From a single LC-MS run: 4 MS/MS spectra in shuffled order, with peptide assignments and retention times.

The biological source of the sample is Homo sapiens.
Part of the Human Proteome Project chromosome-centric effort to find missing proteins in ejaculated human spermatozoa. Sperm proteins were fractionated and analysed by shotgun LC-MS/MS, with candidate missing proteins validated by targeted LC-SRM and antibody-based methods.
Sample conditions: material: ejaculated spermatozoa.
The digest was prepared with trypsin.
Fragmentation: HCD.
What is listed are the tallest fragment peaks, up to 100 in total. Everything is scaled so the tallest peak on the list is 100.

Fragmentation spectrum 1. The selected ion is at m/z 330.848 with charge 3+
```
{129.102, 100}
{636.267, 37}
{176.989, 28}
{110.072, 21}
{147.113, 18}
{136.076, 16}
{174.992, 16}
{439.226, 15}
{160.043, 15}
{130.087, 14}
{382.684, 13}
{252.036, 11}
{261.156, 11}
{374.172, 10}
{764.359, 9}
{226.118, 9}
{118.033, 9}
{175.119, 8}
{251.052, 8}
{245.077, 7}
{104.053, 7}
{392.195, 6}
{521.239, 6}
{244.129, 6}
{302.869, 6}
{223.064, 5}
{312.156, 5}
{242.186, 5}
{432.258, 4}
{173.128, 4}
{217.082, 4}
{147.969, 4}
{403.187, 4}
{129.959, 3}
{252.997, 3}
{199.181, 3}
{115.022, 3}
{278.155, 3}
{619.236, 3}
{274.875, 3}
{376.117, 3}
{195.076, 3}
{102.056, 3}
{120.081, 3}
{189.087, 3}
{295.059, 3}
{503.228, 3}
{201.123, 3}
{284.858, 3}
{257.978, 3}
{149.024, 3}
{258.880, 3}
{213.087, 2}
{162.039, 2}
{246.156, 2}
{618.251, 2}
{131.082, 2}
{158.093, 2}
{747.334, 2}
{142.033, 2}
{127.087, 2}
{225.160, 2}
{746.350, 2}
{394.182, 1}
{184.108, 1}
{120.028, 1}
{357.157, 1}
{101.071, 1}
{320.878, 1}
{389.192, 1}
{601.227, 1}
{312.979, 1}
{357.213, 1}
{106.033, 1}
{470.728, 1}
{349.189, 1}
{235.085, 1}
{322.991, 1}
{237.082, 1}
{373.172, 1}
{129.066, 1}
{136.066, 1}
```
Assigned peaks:
  147.113 y1 +K
  261.156 y2 +N
  131.082 y2++
  392.195 y3 +M
  521.239 y4 +E
  636.267 y5 +D
  764.359 y6 +K
  382.684 y6++
  439.226 y7++ +L
  129.102 y1-H2O
  130.087 y1-NH3
  244.129 y2-NH3
  503.228 y4-H2O
  618.251 y5-H2O
  619.236 y5-NH3
  746.350 y6-H2O
  747.334 y6-NH3
  374.172 y6-NH3++
  199.181 a2
  357.213 internal LKD
  373.172 internal KDE
  376.117 internal DEM
  102.056 imm(E)
  104.053 imm(M)
Sequence: ILKDEMNK
Certainty: 99%
Could also be: none close
Recorded at 9.1 min

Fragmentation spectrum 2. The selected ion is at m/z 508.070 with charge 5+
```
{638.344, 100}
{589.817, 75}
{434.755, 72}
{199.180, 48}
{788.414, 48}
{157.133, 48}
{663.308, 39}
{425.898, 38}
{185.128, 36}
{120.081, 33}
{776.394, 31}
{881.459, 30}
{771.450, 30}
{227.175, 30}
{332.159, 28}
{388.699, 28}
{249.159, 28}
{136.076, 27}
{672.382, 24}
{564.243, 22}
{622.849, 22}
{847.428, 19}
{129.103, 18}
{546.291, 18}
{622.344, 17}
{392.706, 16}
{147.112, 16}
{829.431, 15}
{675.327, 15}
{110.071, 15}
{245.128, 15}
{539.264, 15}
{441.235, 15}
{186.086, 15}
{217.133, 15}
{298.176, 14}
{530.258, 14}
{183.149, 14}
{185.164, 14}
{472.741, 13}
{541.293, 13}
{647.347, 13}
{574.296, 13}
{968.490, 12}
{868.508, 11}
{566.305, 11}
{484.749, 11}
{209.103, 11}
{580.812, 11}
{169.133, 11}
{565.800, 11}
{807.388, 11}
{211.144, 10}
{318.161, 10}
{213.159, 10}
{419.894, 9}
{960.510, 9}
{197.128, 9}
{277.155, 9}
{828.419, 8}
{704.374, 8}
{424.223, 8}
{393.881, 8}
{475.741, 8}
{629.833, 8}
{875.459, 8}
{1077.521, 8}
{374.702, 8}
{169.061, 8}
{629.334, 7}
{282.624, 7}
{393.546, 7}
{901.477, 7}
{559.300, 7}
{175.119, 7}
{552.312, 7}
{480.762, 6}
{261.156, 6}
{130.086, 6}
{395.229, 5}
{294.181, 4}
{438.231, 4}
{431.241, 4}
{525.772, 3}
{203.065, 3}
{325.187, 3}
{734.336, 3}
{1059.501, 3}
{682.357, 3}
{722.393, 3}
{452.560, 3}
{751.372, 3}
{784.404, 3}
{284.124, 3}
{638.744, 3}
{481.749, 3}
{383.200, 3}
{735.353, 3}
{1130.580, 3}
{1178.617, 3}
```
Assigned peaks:
  147.112 y1 +K
  647.347 y5
  784.404 y6 +H
  392.706 y6++
  881.459 y7 +P
  441.235 y7++
  968.490 y8 +S
  484.749 y8++
  541.293 y9++ +L
  1178.617 y10 +P
  589.817 y10++
  393.546 y10+++
  638.344 y11++ +P
  425.898 y11+++
  185.128 b2 +IA
  847.428 b8
  424.223 b8++
  960.510 b9 +L
  480.762 b9++
  129.103 y1-H2O
  130.086 y1-NH3
  629.334 y5-H2O
  475.741 y8-H2O++
  580.812 y10-H2O++
  629.833 y11-NH3++
  157.133 a2
  298.176 internal PLS
  395.229 internal PPLS
  564.243 internal PEEHA
  663.308 internal PEEHAV
  735.353 internal PHTNRE
  110.071 imm(H)
  393.881 y10+++ isotope
Sequence: IAPEEHAVLVSDPPLSPHTNREK
Certainty: 98%
Could also be: none close
Recorded at 41.8 min

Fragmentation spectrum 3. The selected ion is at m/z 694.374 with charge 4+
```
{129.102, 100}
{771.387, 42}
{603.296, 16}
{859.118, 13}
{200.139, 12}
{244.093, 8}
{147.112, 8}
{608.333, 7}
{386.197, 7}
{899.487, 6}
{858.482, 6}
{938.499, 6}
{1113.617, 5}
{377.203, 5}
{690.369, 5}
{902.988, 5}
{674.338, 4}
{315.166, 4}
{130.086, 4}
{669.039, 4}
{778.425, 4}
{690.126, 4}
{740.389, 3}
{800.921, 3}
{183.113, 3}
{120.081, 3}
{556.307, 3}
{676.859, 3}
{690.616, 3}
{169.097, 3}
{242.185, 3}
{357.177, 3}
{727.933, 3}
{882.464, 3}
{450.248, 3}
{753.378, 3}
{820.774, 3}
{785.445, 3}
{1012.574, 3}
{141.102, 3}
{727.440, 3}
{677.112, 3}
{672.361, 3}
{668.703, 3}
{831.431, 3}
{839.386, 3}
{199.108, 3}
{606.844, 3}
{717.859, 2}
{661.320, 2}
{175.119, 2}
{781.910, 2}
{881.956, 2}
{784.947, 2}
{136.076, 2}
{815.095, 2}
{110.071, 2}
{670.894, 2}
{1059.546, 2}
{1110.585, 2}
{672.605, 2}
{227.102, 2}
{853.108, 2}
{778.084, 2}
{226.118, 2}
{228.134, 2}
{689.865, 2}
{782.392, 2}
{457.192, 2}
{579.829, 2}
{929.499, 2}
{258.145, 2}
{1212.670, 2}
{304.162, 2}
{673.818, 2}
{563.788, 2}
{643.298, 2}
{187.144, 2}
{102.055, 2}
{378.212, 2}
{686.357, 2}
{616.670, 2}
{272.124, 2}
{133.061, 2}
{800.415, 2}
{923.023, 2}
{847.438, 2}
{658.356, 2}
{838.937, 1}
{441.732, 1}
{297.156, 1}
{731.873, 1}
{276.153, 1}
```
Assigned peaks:
  147.112 y1 +K
  276.153 y2 +E
  377.203 y3 +T
  603.296 y5 +PE
  674.338 y6 +A
  771.387 y7 +P
  386.197 y7++
  899.487 y8 +K
  450.248 y8++
  1012.574 y9 +I
  1113.617 y10 +T
  1212.670 y11 +V
  606.844 y11++
  670.894 y12++ +K
  727.440 y13++ +L
  784.947 y14++ +D
  858.482 y15++ +F
  740.389 y19+++
  778.084 y20+++ +L
  820.774 y21+++ +Q
  859.118 y22+++ +D
  200.139 b2 +AK
  315.166 b3 +D
  556.307 b5 +QL
  661.320 b11++
  717.859 b12++ +L
  781.910 b13++ +K
  831.431 b14++ +V
  881.956 b15++ +T
  938.499 b16++ +I
  668.703 b17+++ +K
  129.102 y1-H2O
  130.086 y1-NH3
  258.145 y2-H2O
  753.378 y7-H2O
  882.464 y8-NH3
  441.732 y8-NH3++
  183.113 b2-NH3
  297.156 b3-H2O
  929.499 b16-H2O++
  689.865 p-H2O++++
  690.126 p-NH3++++
  141.102 internal PA-CO
  169.097 internal PA
  199.108 internal PE-CO
  227.102 internal PE
  242.185 internal LK
  244.093 internal DQ
  357.177 internal DQL
  457.192 internal PETE
  102.055 imm(E)
  120.081 imm(F)
  669.039 b17+++ isotope
  778.425 y20+++ isotope
  785.445 y14++ isotope
Sequence: AKDQLTC(+57.02)NKFDLKVTIKPAPETEK
Certainty: 99%
Could also be: none close
Recorded at 47.4 min

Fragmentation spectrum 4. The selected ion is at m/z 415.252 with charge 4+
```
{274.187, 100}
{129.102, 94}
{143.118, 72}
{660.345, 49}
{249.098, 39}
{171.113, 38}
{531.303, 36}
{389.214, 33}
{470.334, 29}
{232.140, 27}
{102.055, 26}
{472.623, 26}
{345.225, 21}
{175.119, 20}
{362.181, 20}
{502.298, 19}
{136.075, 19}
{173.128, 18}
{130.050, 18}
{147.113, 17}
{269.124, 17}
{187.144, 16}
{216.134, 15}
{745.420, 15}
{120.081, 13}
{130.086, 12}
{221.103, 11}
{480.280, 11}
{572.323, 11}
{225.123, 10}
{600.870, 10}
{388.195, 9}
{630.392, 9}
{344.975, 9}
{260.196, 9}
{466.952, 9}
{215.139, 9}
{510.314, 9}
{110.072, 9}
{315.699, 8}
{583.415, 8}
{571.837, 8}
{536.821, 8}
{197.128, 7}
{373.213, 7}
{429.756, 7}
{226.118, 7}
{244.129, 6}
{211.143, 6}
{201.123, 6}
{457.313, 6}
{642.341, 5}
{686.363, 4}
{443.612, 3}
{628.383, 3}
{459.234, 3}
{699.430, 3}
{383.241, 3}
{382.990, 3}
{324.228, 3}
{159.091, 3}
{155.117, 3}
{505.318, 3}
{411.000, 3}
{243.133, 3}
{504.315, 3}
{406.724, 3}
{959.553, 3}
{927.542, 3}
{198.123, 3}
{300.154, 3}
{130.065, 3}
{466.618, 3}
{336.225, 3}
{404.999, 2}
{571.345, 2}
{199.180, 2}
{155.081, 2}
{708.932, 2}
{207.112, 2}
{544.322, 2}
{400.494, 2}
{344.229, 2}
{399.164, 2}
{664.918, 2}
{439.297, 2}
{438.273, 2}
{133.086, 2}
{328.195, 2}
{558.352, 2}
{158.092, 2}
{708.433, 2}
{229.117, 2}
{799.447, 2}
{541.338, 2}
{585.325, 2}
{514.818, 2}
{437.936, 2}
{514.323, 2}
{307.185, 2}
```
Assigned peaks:
  175.119 y1 +R
  274.187 y2 +V
  389.214 y3 +D
  502.298 y4 +L
  630.392 y5 +K
  315.699 y5++
  745.420 y6 +D
  373.213 y6++
  429.756 y7++ +L
  959.553 y8 +T
  480.280 y8++
  536.821 y9++ +L
  600.870 y10++ +K
  664.918 y11++ +K
  443.612 y11+++
  708.433 y12++ +S
  472.623 y12+++
  510.314 y13+++ +L
  382.990 y13++++
  130.050 b1 +(+42.01)-S
  243.133 b2 +L
  158.092 y1-NH3
  307.185 y5-NH3++
  225.123 b2-H2O
  102.055 a1
  215.139 a2
  344.229 internal SKK
  457.313 internal LSKK
  383.241 y13++++ isotope
  708.932 y12++ isotope
Sequence: (+42.01)-SLSKKLTLDKLDVR
Certainty: 99%
Could also be: none close
Recorded at 53.0 min